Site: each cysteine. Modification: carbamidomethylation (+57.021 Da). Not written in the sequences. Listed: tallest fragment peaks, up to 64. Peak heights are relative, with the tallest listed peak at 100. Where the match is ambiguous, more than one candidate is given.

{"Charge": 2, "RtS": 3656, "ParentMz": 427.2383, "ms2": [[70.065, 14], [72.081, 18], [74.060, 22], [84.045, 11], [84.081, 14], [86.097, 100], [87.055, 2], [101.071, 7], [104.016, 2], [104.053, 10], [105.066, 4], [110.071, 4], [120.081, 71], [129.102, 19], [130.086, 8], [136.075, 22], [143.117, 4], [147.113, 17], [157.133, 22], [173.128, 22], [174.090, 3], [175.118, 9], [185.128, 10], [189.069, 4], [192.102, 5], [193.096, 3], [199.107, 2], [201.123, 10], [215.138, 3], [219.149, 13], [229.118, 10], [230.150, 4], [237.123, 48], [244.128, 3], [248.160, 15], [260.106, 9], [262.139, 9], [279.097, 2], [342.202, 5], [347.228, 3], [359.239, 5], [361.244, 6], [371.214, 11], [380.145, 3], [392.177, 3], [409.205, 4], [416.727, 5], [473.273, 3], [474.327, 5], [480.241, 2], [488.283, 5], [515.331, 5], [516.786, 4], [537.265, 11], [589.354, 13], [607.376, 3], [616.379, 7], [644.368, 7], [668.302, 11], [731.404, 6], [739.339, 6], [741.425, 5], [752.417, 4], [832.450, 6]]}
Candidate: TYDLLTK, probability 99%
Mods: none | Formula: C39H64N8O13 | Monoisotopic mass: 852.4593 Da | Precursor mass error: +3.2 ppm | Cleavages seen: 6 of 6
Peak identities:
a1 74.06
immonium K-NH3 84.08
immonium L/I 86.10
y1-H2O 129.10
y1-NH3 130.09
immonium Y 136.08
y1 147.11
y2-H2O 230.15
a2 237.12
y2 248.16
int DLL 342.20
y3 361.24
b3 380.15
int YDL 392.18
y4 474.33
y5 589.35
y6 752.42
Probably co-isolated: FVSLTDKEALR, charge 3, m/z 426.91; its peaks: y1 175.12, y3 359.24, y4 488.28, y5 616.38, y6 731.40, y7 832.45

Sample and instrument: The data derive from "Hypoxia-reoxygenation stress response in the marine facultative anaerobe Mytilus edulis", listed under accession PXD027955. Origin (species): Mytilus edulis. The enzyme used for digestion was trypsin. The instrument in this experiment was Q Exactive.